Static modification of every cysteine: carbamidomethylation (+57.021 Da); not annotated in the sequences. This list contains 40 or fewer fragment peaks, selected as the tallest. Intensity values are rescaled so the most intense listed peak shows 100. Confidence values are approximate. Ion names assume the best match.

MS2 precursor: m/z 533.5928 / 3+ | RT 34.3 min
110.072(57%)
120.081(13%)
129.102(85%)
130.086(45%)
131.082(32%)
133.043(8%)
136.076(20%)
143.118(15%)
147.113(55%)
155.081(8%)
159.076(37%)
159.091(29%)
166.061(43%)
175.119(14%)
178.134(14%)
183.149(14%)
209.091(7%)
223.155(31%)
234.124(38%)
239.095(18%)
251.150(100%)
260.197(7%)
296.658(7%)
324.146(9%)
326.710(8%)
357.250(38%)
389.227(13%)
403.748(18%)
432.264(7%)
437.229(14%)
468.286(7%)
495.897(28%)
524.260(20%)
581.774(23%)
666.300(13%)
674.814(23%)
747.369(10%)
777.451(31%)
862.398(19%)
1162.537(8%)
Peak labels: 147.113 is y1 +K; 260.197 is y2 +L; 357.250 is y3 +P; 747.369 is y6 +CTE; 862.398 is y7 +D; 524.260 is y9²⁺ +GK; 1162.537 is y10 +N[Deamidated]; 581.774 is y10²⁺; 674.814 is y11²⁺ +W; 495.897 is y12³⁺ +H; 251.150 is b2 +LH; 437.229 is b3 +W; 129.102 is y1-H2O; 130.086 is y1-NH3; 468.286 is y4-H2O; 666.300 is y11-NH3²⁺; 223.155 is a2; 324.146 is int. HW; 110.072 is imm(H); 133.043 is imm(C(cam)); 159.091 is imm(W)
Proposed peptides:
1) LHWN[Deamidated]GKDCTEPLK (0.99)
Matched intensity: 64%
Protein match: Signal peptide, CUB and EGF-like domain-containing protein 3 (SCUBE3, Q8IX30)
Residues: 390-402
Taxon: Homo sapiens

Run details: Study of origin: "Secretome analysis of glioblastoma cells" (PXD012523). Sampled organism(s): Homo sapiens. Experimental condition: strain: LN308 glioblastoma cell line; material: conditioned medium (secretome); medium: serum-free DMEM; extract: ethanol-precipitated proteins, tryptic digest. Proteins were proteolysed with trypsin. Tandem mass spectra were obtained on Q Exactive by means of HCD fragmentation.